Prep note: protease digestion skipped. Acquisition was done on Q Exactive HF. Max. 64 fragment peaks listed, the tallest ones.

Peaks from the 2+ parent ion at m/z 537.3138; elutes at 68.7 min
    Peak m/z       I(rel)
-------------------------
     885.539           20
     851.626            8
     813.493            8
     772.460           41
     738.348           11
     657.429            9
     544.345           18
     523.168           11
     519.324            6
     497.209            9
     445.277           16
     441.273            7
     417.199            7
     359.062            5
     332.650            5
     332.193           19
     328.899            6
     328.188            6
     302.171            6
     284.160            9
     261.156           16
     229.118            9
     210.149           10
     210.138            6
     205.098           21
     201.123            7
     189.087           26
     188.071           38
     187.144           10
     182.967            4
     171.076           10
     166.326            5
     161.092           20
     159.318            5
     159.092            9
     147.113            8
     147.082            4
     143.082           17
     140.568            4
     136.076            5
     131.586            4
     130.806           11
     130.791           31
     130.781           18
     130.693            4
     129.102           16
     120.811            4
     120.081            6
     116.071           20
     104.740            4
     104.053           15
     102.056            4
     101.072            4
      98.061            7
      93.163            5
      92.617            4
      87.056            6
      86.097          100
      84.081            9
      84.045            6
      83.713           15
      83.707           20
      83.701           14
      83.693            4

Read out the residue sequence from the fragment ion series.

The precursor sits at m/z 537.3138 with charge 2+, so the neutral mass is 1072.613 Da.

y ions read from the C-terminal end; the starting point is water plus a proton (19.018):
y1 147.113: +128.095 = K
y2 261.156: +114.043 = N
y3 332.193: +71.037 = A
y4 445.277: +113.084 = L/I
y5 544.345: +99.068 = V
y6 657.429: +113.084 = L/I
y7 772.460: +115.031 = D
y8 885.539: +113.079 = L/I
Delta mass, final y ion to intact peptide (MH+): 188.08 = possibly G + M, or S + T (order not shown)

b series, N-terminal residue first, counted from a proton (1.007):
b2 189.087: +188.080 = possibly G + M, or S + T (order not shown)
b3 302.171: +113.084 = L/I
b4 417.199: +115.028 = D

Together the steps give {188.080}LDLVLANK, with each open stretch written as its mass. Mass does not tell L from I, so L stands for either.

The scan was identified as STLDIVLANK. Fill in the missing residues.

188.080 Da is ST, whose residues add up to 188.080.
Its calculated mass is 1072.613 Da, and the precursor gives 1072.613.

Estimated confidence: confident, 99%
Fragment ions: 84.081 (imm(K-NH3)), 86.097 (imm(L/I)), 87.056 (imm(N)), 129.102 (y1-H2O+), 147.113 (y1+), 161.092 (a2+), 171.076 (b2-H2O+), 189.087 (b2+), 201.123 (internal-LD-CO), 229.118 (internal-LD), 261.156 (y2+), 284.160 (b3-H2O+), 302.171 (b3+), 328.188 (internal-DIV), 332.193 (y3+), 417.199 (b4+), 441.273 (internal-LDIV), 445.277 (y4+), 544.345 (y5+), 657.429 (y6+), 772.460 (y7+), 885.539 (y8+)